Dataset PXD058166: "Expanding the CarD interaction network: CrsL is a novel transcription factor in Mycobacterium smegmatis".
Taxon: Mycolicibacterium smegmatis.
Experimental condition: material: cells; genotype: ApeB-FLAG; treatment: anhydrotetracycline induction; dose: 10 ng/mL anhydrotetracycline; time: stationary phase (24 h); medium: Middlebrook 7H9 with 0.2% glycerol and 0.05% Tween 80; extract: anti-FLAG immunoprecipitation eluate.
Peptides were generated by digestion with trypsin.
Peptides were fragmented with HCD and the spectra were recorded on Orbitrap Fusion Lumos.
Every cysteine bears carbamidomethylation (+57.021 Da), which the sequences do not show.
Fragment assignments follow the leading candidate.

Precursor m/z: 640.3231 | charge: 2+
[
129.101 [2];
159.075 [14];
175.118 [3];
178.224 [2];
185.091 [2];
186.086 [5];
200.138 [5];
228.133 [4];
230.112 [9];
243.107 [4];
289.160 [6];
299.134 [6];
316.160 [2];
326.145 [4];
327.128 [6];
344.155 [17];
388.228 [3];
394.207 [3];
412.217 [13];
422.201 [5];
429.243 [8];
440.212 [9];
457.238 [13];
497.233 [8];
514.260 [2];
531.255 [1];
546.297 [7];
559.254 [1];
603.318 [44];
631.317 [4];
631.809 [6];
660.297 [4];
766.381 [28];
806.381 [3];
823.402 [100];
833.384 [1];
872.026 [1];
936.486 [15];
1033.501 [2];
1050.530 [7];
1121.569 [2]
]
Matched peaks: 175.118 is y1 | 289.160 is y2 | 388.228 is y3 | 546.297 is y5 | 603.318 is y6 | 766.381 is y7 | 823.402 is y8 | 936.486 is y9 | 1050.530 is y10 | 1121.569 is y11 | 159.075 is b2 | 230.112 is b3 | 344.155 is b4 | 457.238 is b5 | 514.260 is b6 | 806.381 is y8-NH3 | 1033.501 is y10-NH3 | 326.145 is b4-H2O | 327.128 is b4-NH3 | 440.212 is b5-NH3 | 497.233 is b6-NH3 | 660.297 is b7-NH3 | 316.160 is a4 | 429.243 is a5 | 631.317 is parent-H2O++ | 631.809 is parent-NH3++ | 186.086 is int(AN) | 200.138 is int(NL-CO) | 228.133 is int(NL) | 243.107 is int(GAN)
Best candidate: TGANLGYGSAVNR (0.99)
Monoisotopic mass: 1278.6317 Da; Explained intensity: 90%; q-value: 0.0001; Measured neutral mass: 1278.632 Da